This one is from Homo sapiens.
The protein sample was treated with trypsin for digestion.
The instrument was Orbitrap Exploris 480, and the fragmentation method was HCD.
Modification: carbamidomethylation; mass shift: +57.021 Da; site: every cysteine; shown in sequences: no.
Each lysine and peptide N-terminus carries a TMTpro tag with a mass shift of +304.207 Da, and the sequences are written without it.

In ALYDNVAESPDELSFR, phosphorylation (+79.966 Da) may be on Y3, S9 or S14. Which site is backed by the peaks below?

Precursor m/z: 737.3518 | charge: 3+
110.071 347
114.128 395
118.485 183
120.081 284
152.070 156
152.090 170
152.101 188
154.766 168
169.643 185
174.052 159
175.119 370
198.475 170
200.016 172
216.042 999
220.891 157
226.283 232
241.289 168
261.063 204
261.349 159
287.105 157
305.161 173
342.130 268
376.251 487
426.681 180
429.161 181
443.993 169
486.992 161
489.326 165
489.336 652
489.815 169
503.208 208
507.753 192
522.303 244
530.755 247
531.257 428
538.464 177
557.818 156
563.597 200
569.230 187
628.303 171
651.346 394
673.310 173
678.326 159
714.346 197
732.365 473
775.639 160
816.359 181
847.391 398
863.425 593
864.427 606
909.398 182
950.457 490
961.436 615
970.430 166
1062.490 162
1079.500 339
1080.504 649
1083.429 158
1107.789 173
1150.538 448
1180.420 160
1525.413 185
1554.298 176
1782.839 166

Supporting ion data: b3 at 732.365, y8 at 950.457 and b5 at 961.436. Fit: Y3, not S9. Agreement with y7 at 863.425, y8 at 950.457 and b5 at 961.436 is found for Y3 but not for S14. The peptide is ALY(ph)DNVAESPDELSFR, with the modification on Y3.

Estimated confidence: 0.99
Peak labels:
- Imm-F, 120.081
- y1, 175.119
- Imm-Y(ph), 216.042
- y2-NH3, 305.161
- int. PDE, 342.130
- b1, 376.251
- int. ESPD, 429.161
- b2, 489.336
- y4, 522.303
- y5, 651.346
- b3, 732.365
- b4, 847.391
- y7, 863.425
- y7+i, 864.427
- y8, 950.457
- b5, 961.436
- y9, 1079.500
- y10, 1150.538